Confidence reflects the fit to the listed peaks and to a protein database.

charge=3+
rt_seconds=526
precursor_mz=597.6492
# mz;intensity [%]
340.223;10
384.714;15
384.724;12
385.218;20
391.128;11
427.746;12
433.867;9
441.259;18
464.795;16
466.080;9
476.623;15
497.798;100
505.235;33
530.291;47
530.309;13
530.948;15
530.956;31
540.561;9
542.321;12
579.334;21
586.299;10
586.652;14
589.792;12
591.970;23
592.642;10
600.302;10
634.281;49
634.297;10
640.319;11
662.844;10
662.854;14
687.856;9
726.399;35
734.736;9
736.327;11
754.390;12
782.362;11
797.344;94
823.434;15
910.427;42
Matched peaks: 505.235: y4+ | 634.281: y5+ | 797.344: y6+ | 910.427: y7+ | 726.399: y12++ | 530.291: y13+++ | 640.319: b6+ | 384.714: b7++ | 441.259: b8++ | 497.798: b9++ | 579.334: b10++ | 591.970: parent-NH3+++
First choice: AMHKATKLLYESRDQ, 99%
PTMs: none | Molecular formula: C77H127N23O24S | Error: +6.3 ppm | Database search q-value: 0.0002 | Source protein: Zinc finger FYVE domain-containing protein 21 (Zfyve21, Q8VCM3) | Location: 220-234 | Taxon: Mus musculus | Precursor neutral mass: 1789.926 Da | Residues whose order the peaks leave open: A1-M2, K4-T6, S12-Q15

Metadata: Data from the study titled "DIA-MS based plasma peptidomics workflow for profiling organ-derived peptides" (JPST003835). Organism of origin: Mus musculus. Sample details: material: liver; extract: endogenous peptide extract. Undigested sample; no protease applied. The data come from timsTOF HT.